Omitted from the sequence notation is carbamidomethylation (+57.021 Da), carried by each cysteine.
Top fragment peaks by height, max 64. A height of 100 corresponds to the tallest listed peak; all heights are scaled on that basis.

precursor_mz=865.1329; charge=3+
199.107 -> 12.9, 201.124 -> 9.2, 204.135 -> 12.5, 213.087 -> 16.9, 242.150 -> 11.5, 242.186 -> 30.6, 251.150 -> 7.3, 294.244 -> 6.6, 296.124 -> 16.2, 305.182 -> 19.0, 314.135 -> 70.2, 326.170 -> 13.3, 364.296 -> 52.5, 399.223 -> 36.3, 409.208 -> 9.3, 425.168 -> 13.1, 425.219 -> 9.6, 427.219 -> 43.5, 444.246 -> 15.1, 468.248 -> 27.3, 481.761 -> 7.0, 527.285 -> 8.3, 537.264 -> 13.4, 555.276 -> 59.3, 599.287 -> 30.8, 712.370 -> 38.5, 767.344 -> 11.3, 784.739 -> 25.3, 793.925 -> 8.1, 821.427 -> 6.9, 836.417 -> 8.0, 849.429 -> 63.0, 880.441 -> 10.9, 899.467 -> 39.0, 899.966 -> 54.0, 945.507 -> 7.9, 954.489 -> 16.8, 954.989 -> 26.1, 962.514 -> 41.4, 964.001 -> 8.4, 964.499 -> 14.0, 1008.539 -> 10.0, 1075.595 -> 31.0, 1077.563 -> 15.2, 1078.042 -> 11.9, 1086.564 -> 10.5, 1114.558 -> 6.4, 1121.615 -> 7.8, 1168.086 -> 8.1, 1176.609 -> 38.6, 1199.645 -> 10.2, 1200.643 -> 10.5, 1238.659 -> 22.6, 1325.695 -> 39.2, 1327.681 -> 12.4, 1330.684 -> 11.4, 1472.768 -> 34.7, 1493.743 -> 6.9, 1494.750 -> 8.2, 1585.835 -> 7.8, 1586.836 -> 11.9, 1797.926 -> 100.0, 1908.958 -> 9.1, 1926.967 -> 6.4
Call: LKPTDIQPDIFSYLLHLMYTGK
Match probability: 99%
Chemical formula: C122H189N27O33S; Calculated mass: 2592.3662 Da; Precursor mass error: +4.1 ppm; Intensity explained: 75%; Source protein: Zinc finger and BTB domain-containing protein 2 (ZBTB2, Q8N680); Residues: 63-84; Protein's organism: Homo sapiens; Residues whose order the peaks leave open: L1-K2, P3-T4, D5-Q7, P8-D9, G21-K22
Identified fragments:
204.135,y2
305.182,y3
468.248,y4
599.287,y5
712.370,y6
849.429,y7
425.219,y7 2+
962.514,y8
481.761,y8 2+
1075.595,y9
1238.659,y10
1325.695,y11
1472.768,y12
1585.835,y13
1797.926,y15
899.467,y15 2+
1077.563,y18 2+
1176.609,y20 2+
784.739,y20 3+
242.186,b2
1008.539,b9
1121.615,b10
1908.958,y16-NH3
954.489,y16-H2O 2+
954.989,y16-NH3 2+
1168.086,y20-NH3 2+
199.107,internal-PT
213.087,internal-PD
242.150,internal-IQ
251.150,internal-LH
296.124,internal-PTD-H2O
314.135,internal-PTD
326.170,internal-PDI
427.219,internal-PTDI
555.276,internal-PTDIQ
899.966,y15 2+ isotope
1586.836,y13 isotope

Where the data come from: The sample originates from Homo sapiens. Recorded for this sample: strain: U2OS; treatment: hydroxyurea; time: 2 h; extract: His10-SUMO-2 conjugate purification (denaturing). Proteins were cut into peptides with trypsin. The fragments were produced by HCD.